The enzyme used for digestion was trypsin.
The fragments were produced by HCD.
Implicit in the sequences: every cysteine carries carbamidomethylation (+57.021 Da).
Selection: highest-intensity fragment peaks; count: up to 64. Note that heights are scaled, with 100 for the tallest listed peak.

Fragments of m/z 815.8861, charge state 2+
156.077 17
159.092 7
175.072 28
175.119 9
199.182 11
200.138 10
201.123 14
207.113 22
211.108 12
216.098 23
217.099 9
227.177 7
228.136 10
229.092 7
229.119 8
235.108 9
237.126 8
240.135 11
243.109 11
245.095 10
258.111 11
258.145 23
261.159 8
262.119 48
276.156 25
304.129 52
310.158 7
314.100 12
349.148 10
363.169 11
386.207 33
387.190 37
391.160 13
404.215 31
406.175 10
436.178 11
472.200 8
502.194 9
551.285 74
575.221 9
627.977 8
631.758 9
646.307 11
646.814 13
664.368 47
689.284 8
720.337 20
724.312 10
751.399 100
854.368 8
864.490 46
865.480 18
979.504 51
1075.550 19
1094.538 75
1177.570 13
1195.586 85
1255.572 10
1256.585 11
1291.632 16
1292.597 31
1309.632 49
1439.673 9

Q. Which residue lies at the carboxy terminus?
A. K (lysine).

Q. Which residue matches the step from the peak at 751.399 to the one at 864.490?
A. With a residue mass of 113.084, leucine or isoleucine (L/I) matches the gap of 113.091.

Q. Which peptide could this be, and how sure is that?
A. SSFNTDDLSLFQEK
Est. probability: 99%
Not ruled out: none found

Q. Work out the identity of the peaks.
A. 175.072 [b2] | 201.123 [int LS] | 207.113 [int SF-CO] | 216.098 [int NT] | 217.099 [int SF-H2O] | 229.119 [int DL] | 235.108 [int SF] | 258.111 [int QE] | 258.145 [y2-H2O] | 261.159 [int LF] | 262.119 [int FN] | 276.156 [y2] | 304.129 [b3-H2O] | 349.148 [int SFN] | 363.169 [int FNT] | 386.207 [y3-H2O] | 387.190 [y3-NH3] | 404.215 [y3] | 551.285 [y4] | 646.307 [y11-H2O^2] | 646.814 [y11-H2O^2+i] | 664.368 [y5] | 720.337 [y12-NH3^2] | 751.399 [y6] | 864.490 [y7] | 979.504 [y8] | 1094.538 [y9] | 1177.570 [y10-H2O] | 1195.586 [y10] | 1292.597 [y11-NH3] | 1309.632 [y11] | 1439.673 [y12-NH3]